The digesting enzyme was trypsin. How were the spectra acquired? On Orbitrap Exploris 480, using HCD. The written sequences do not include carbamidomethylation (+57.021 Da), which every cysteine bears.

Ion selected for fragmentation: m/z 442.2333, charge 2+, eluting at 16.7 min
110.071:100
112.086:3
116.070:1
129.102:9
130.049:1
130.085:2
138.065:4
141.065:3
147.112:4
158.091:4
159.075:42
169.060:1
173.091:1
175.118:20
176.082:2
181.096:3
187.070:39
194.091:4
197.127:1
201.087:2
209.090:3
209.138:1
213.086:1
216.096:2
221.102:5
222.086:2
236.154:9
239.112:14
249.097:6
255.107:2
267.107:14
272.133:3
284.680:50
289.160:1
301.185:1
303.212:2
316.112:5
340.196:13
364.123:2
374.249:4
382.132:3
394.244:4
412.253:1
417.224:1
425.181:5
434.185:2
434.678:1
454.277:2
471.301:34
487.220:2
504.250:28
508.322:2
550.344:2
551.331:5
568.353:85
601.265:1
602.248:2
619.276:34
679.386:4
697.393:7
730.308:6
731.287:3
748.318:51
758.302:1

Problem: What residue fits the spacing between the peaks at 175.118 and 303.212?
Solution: A difference of 128.094 is observed; it matches lysine (K), residue mass 128.095.

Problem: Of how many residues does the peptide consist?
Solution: The peptide is 8 residues long.

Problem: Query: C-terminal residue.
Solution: The residue is arginine (R).

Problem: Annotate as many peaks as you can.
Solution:
y1: 175.118
y2: 303.212
y3: 374.249
y4: 471.301
y4^2+: 236.154
y5: 568.353
y5^2+: 284.680
y6: 697.393
b2: 187.070
b3: 316.112
y1-17: 158.091
y4-17: 454.277
y5-17: 551.331
y6-18: 679.386
y6-18^2+: 340.196
b2-18: 169.060
a2: 159.075
internal AE-28: 173.091
internal AE: 201.087
internal PPAK: 394.244
immonium R-17: 112.086

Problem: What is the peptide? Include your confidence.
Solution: DAEPPAKR (0.99)

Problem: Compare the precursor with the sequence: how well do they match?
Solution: The calculated m/z comes out at 442.2352, for an error of -4.4 ppm.

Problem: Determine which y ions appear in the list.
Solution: y1, y2, y3, y4, y5 and y6.